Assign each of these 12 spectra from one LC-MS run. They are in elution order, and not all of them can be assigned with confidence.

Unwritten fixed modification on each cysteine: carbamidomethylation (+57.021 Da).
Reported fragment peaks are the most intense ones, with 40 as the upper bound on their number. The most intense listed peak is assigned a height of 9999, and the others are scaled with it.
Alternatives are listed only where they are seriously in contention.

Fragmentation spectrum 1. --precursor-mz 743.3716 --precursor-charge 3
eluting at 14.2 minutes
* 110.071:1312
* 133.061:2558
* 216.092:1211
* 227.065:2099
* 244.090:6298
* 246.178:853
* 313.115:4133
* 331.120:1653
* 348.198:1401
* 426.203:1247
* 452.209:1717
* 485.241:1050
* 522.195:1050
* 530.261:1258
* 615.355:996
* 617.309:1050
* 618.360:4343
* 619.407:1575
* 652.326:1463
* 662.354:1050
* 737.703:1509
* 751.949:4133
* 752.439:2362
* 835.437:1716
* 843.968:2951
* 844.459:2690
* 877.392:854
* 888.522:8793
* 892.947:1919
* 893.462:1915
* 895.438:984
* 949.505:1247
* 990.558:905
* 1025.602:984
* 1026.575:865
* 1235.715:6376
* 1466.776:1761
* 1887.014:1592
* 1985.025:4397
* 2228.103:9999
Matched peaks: 246.178 -> y(2); 619.407 -> y(5); 888.522 -> y(8); 1235.715 -> y(11); 618.360 -> y(11)++; 751.949 -> y(14)++; 835.437 -> y(15)++; 892.947 -> y(16)++; 949.505 -> y(17)++; 1985.025 -> y(18); 244.090 -> b(2); 331.120 -> b(3); 843.968 -> y(16)-H3PO4++; 1887.014 -> y(18)-H3PO4; 227.065 -> b(2)-NH3; 313.115 -> b(3)-H2O; 426.203 -> b(4)-H2O; 737.703 -> p-NH3+++; 2228.103 -> p; 530.261 -> PGDLF internal; 110.071 -> H immonium
Candidate: DQSLDS(+79.97)PGLPLHPGDLFIVK, high
Modified residues: phosphorylation on S6
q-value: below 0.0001

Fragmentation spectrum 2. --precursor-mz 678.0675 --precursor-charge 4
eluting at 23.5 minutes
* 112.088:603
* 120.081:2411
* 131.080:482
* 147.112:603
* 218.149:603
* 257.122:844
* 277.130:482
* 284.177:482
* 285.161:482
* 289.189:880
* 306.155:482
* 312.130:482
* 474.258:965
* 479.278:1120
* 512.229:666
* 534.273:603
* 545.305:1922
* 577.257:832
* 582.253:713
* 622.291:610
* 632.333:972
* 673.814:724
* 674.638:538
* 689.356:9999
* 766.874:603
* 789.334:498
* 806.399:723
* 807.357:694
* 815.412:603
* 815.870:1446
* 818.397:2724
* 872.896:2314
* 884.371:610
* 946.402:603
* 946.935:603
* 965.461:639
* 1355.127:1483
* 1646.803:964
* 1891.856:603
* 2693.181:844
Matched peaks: 147.112 -> y(1); 218.149 -> y(2); 289.189 -> y(3); 474.258 -> y(5); 545.305 -> y(6); 632.333 -> y(7); 689.356 -> y(8); 818.397 -> y(9); 965.461 -> y(10); 577.257 -> b(4); 789.334 -> b(6); 815.870 -> b(14)++; 872.896 -> b(15)++; 582.253 -> b(15)+++; 1891.856 -> b(16); 479.278 -> b(4)-H3PO4; 806.399 -> b(7)-H3PO4; 766.874 -> b(14)-H3PO4++; 807.357 -> b(14)-NH3++; 1646.803 -> b(15)-H3PO4; 673.814 -> p-NH3++++; 257.122 -> ANA internal; 112.088 -> R-NH3 immonium; 120.081 -> F immonium
Candidate: RPRS(+79.97)PDDDRGLDLGNFEGSANAAAK, very high
Modified residues: phosphorylation on S4
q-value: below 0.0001

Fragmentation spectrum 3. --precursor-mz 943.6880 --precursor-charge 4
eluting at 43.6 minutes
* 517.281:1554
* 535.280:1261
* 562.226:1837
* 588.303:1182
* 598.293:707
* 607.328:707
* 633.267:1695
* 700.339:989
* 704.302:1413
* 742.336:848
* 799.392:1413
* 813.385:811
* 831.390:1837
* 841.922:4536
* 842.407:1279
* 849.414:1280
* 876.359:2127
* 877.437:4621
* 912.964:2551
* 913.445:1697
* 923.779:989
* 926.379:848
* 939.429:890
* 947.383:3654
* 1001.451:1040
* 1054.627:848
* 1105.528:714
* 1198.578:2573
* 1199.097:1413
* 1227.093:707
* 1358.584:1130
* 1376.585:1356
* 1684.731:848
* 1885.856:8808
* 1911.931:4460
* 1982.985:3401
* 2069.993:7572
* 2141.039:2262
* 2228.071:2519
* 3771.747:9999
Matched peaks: 1054.627 -> y(8); 841.922 -> y(14)++; 877.437 -> y(15)++; 912.964 -> y(16)++; 1911.931 -> y(17); 1982.985 -> y(18); 2069.993 -> y(19); 2141.039 -> y(20); 2228.071 -> y(21); 1198.578 -> y(23)++; 799.392 -> y(23)+++; 1227.093 -> y(24)++; 562.226 -> b(5); 633.267 -> b(6); 704.302 -> b(7); 876.359 -> b(9); 947.383 -> b(10); 1376.585 -> b(15); 1105.528 -> y(21)-H2O++; 535.280 -> b(6)-H3PO4; 849.414 -> b(10)-H3PO4; 1358.584 -> b(15)-H2O; 1684.731 -> b(19)-H2O; 939.429 -> p-NH3++++; 3771.747 -> p
Candidate: PSS(+79.97)PLAAGDAPSTSGPASASASAAPADDDDRVFLVQHR, moderate / PS(+79.97)SPLAAGDAPSTSGPASASASAAPADDDDRVFLVQHR, very low
The fragments leave the site open.

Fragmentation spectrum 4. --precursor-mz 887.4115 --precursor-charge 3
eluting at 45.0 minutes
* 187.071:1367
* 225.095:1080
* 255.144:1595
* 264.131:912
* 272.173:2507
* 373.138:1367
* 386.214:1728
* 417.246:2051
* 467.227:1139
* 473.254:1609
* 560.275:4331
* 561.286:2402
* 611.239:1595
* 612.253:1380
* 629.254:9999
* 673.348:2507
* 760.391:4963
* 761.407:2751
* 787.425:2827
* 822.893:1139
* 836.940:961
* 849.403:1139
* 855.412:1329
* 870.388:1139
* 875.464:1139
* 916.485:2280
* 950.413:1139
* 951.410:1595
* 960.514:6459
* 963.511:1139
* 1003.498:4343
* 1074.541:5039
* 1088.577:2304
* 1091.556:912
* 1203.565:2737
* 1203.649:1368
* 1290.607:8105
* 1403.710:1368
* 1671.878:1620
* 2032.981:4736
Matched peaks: 272.173 -> y(2); 386.214 -> y(3); 473.254 -> y(4); 560.275 -> y(5); 760.391 -> y(7); 960.514 -> y(9); 1088.577 -> y(10); 787.425 -> y(15)++; 225.095 -> b(2); 629.254 -> b(6); 255.144 -> y(2)-NH3; 611.239 -> b(6)-H2O
Candidate: HSSSTEPPS(+79.97)PPTSSLQSLSISSNPR, high
Modified residues: phosphorylation on S9

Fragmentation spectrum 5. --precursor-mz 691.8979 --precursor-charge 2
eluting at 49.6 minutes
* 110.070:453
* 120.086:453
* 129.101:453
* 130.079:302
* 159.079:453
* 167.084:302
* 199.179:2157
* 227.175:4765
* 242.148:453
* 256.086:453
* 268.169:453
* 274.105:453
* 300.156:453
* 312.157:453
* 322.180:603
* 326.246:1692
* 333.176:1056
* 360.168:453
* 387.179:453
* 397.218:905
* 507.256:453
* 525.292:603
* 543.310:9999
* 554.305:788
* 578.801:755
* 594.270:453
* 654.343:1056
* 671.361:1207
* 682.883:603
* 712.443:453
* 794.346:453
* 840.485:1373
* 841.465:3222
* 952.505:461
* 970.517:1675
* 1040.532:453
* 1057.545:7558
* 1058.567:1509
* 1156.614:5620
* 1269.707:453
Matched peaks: 333.176 -> y(3); 543.310 -> y(5); 671.361 -> y(6); 841.465 -> y(8); 970.517 -> y(9); 1057.545 -> y(10); 1156.614 -> y(11); 1269.707 -> y(12); 227.175 -> b(2); 326.246 -> b(3); 840.485 -> b(8); 129.101 -> y(1)-H2O; 654.343 -> y(6)-NH3; 952.505 -> y(9)-H2O; 1040.532 -> y(10)-NH3; 199.179 -> a(2); 682.883 -> p-H2O++; 242.148 -> LQ internal; 274.105 -> SEG internal; 300.156 -> EGL internal
Candidate: LLVSEGLQPLGEK, very high
Modified residues: none
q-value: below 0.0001

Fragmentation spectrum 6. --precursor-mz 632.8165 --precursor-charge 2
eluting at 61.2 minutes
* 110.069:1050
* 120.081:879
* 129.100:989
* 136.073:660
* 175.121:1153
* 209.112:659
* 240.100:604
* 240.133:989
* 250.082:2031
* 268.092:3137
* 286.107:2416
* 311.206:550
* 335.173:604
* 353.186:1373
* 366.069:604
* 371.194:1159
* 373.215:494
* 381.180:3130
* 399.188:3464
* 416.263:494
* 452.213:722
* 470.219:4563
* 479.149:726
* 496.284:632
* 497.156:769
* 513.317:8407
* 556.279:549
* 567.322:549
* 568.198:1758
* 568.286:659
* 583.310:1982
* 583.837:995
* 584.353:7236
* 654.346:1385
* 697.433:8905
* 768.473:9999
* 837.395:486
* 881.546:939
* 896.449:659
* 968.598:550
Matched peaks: 175.121 -> y(1); 416.263 -> y(4); 513.317 -> y(5); 584.353 -> y(6); 697.433 -> y(7); 768.473 -> y(8); 881.546 -> y(9); 968.598 -> y(10); 568.286 -> y(11)++; 497.156 -> b(4); 568.198 -> b(5); 496.284 -> y(5)-NH3; 567.322 -> y(6)-NH3; 286.107 -> b(3)-H3PO4; 366.069 -> b(3)-H2O; 399.188 -> b(4)-H3PO4; 479.149 -> b(4)-H2O; 470.219 -> b(5)-H3PO4; 583.310 -> b(6)-H3PO4; 654.346 -> b(7)-H3PO4; 583.837 -> p-H3PO4++; 240.133 -> APA internal
Candidate: (+42.01)-SS(+79.97)SLALAPAAVR, low / (+42.01)-S(+79.97)SSLALAPAAVR, low / (+42.01)-SSS(+79.97)LALAPAAVR, very low
The fragments leave the site open.

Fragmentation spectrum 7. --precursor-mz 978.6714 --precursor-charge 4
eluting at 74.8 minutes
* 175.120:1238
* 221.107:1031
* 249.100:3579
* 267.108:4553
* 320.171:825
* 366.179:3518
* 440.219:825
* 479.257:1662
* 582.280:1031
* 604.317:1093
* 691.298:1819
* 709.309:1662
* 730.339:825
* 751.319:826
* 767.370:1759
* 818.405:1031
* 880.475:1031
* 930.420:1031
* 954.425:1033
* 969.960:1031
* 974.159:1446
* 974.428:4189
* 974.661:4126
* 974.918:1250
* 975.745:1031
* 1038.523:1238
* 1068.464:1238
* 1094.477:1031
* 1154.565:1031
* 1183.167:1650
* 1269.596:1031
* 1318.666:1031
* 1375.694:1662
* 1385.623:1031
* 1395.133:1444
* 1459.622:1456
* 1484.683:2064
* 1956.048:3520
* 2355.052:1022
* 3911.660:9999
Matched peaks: 175.120 -> y(1); 604.317 -> y(4); 767.370 -> y(5); 880.475 -> y(6); 1038.523 -> y(8); 1484.683 -> y(12); 2355.052 -> y(20); 1068.464 -> y(27)+++; 267.108 -> b(2); 366.179 -> b(3); 479.257 -> b(4); 709.309 -> b(6); 249.100 -> b(2)-H2O; 691.298 -> b(6)-H2O; 1459.622 -> b(13)-H3PO4; 730.339 -> b(13)-H3PO4++; 974.159 -> p-H2O++++; 974.428 -> p-NH3++++; 3911.660 -> p
Candidate: EHVIDDPDERPSS(+79.97)PPDGVEEFTDDDGTIYKWDR, moderate / EHVIDDPDERPS(+79.97)SPPDGVEEFTDDDGTIYKWDR, very low
The fragments leave the site open.

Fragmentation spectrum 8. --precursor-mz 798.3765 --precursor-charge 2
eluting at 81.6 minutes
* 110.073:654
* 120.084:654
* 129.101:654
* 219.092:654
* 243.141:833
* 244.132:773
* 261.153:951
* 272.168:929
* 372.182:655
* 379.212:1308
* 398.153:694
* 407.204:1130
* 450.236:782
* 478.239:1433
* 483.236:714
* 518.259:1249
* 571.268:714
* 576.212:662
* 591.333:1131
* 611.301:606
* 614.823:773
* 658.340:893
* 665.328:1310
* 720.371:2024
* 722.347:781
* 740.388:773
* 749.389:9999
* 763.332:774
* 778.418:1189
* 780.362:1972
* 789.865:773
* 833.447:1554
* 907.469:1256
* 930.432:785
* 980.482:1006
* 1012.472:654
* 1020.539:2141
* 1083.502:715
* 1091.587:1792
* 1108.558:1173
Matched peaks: 261.153 -> y(2); 518.259 -> y(4); 665.328 -> y(5); 778.418 -> y(6); 907.469 -> y(7); 1020.539 -> y(8); 1091.587 -> y(9); 614.823 -> y(10)++; 658.340 -> y(11)++; 576.212 -> b(5); 244.132 -> y(2)-NH3; 372.182 -> y(3)-H2O; 407.204 -> b(4)-H3PO4; 478.239 -> b(5)-H3PO4; 591.333 -> b(6)-H3PO4; 720.371 -> b(7)-H3PO4; 833.447 -> b(8)-H3PO4; 1108.558 -> b(10)-H3PO4; 749.389 -> p-H3PO4++; 789.865 -> p-NH3++; 110.073 -> H immonium; 120.084 -> F immonium
Candidate: S(+79.97)LSHALEIFQENK, high / SLS(+79.97)HALEIFQENK, very low
The fragments leave the site open.
Modified residues: phosphorylation on S1

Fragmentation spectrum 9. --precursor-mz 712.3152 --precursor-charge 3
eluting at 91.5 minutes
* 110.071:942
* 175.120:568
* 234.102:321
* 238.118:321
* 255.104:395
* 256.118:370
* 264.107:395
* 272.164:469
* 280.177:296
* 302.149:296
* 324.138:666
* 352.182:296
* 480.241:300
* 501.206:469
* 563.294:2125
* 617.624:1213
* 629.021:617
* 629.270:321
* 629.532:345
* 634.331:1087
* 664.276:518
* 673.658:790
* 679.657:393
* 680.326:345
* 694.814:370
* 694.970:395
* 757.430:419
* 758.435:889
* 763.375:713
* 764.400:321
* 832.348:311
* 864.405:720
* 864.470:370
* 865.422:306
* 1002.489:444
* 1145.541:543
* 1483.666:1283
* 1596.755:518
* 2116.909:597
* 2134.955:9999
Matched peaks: 175.120 -> y(1); 563.294 -> y(5); 634.331 -> y(6); 763.375 -> y(7); 1145.541 -> y(11); 1483.666 -> y(15); 1596.755 -> y(16); 679.657 -> p-H3PO4+++; 302.149 -> PGF internal; 110.071 -> H immonium
Candidate: VS(+79.97)SANLGGHSSGHTEAPGFSR, low / VSS(+79.97)ANLGGHSSGHTEAPGFSR, low
The fragments leave the site open.

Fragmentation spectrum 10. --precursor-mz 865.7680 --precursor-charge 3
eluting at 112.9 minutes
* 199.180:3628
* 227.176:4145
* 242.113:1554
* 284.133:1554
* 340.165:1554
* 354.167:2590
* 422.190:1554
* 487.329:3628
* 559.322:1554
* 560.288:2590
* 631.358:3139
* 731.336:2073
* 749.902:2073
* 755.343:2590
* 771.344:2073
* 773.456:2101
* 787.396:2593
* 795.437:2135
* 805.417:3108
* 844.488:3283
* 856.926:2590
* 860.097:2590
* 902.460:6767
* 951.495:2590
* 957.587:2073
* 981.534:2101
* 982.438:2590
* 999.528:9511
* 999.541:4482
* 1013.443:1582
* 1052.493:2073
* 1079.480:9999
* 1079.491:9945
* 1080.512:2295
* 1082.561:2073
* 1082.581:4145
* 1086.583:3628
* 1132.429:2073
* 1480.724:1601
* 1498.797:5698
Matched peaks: 631.358 -> y(7); 805.417 -> y(9); 902.460 -> y(10); 999.528 -> y(11); 755.343 -> y(16)++; 227.176 -> b(2); 487.329 -> b(4); 773.456 -> b(8); 844.488 -> b(9); 957.587 -> b(10); 787.396 -> y(9)-H2O; 1082.561 -> y(12)-H3PO4; 1498.797 -> b(16)-H3PO4; 199.180 -> a(2); 860.097 -> p-NH3+++
Candidate: LILFGGATALEGNSAT(+79.97)PPSSAGSAGIR, moderate / LILFGGATALEGNS(+79.97)ATPPSSAGSAGIR, very low
The fragments leave the site open.

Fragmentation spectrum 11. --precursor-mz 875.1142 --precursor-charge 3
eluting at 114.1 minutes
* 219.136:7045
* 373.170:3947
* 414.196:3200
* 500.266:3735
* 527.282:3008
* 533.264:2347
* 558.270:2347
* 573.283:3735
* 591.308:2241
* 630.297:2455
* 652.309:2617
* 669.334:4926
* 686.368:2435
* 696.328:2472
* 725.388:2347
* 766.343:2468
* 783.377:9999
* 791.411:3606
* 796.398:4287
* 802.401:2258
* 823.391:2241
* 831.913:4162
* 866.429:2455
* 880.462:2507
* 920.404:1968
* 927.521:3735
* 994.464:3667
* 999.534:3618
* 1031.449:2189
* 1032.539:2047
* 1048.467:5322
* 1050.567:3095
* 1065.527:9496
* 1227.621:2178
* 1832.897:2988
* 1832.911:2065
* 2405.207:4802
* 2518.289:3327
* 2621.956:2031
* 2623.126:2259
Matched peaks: 219.136 -> y(2); 591.308 -> y(6); 791.411 -> y(8); 1032.539 -> y(11); 669.334 -> b(6); 783.377 -> b(7); 994.464 -> b(9); 1065.527 -> b(10); 1832.911 -> b(18); 2405.207 -> b(24); 2518.289 -> b(25); 573.283 -> y(6)-H2O; 686.368 -> y(7)-H2O; 652.309 -> b(6)-NH3; 766.343 -> b(7)-NH3; 1048.467 -> b(10)-NH3; 373.170 -> LSDG internal; 414.196 -> PTSQ internal; 527.282 -> PTSQL internal
Candidate: NVAQQQNPNAPTSQLAGLSLSDGIIS, high
Modified residues: none
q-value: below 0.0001

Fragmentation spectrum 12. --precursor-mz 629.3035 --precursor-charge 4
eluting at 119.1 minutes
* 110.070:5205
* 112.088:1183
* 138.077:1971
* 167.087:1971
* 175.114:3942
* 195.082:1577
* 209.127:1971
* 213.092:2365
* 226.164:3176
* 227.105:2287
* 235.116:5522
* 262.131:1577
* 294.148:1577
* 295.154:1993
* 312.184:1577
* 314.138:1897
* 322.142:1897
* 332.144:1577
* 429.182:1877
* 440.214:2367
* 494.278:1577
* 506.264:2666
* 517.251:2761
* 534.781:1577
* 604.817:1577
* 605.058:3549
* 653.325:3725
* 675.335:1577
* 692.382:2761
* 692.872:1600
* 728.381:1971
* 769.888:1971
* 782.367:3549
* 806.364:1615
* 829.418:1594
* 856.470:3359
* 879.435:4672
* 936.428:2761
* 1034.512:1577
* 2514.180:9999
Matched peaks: 312.184 -> y(2); 506.264 -> y(4); 653.325 -> y(5); 782.367 -> y(6); 879.435 -> y(7); 440.214 -> y(7)++; 936.428 -> y(8); 517.251 -> y(9)++; 856.470 -> b(8); 534.781 -> b(10)++; 295.154 -> y(2)-NH3; 209.127 -> b(2)-NH3; 604.817 -> p-H3PO4++++; 2514.180 -> p; 332.144 -> GHH internal; 110.070 -> H immonium; 112.088 -> R-NH3 immonium
Candidate: KPHSIVGHPDFVS(+79.97)PGPEFGHHR, high
Modified residues: phosphorylation on S13
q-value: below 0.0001

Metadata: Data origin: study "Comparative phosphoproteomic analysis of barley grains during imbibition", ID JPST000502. Experimental condition: organism: Hordeum vulgare; strain: Golden Promise; material: embryo; extract: phosphopeptide enrichment (HAMMOC, titania). Digestion was done with trypsin. Mass spectrometer: TripleTOF 5600.